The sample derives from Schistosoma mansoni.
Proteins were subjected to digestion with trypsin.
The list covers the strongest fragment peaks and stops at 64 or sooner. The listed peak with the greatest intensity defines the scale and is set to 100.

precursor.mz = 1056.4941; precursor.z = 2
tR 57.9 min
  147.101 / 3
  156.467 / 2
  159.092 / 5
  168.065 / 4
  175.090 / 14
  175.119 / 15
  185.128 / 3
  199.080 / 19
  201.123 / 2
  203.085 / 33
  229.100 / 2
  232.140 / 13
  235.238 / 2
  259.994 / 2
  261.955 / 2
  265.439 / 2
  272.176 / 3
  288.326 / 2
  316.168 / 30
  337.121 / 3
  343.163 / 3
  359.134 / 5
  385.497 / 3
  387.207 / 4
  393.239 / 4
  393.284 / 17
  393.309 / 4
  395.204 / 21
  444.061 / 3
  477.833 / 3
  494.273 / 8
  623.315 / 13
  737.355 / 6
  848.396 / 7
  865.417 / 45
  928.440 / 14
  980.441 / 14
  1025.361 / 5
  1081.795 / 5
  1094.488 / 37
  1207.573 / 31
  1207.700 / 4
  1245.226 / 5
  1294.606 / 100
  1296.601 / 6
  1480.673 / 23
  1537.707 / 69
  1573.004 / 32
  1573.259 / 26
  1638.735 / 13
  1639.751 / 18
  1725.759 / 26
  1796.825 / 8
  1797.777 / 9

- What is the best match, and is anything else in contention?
  AMLASTGWSLNDQNEVYGR
Reliability: 99%

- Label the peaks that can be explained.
  159.092: immonium W
175.090: a2
175.119: y1
185.128: int LA
201.123: int SL
203.085: b2
232.140: y2
316.168: b3
343.163: int LND
387.207: b4
395.204: y3
494.273: y4
623.315: y5
737.355: y6
848.396: y7-NH3
865.417: y7
980.441: y8
1094.488: y9
1207.573: y10
1294.606: y11
1480.673: y12
1537.707: y13
1638.735: y14
1639.751: y14 M+1
1796.825: y16

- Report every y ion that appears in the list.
  y1, y2, y3, y4, y5, y6, y7, y8, y9, y10, y11, y12, y13, y14 and y16.

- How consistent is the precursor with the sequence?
  -0.3 ppm, based on a calculated m/z of 1056.4944.

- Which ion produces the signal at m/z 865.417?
  At m/z 865.417: y7, corresponding to the last 7 residues (QNEVYGR), charge 1+.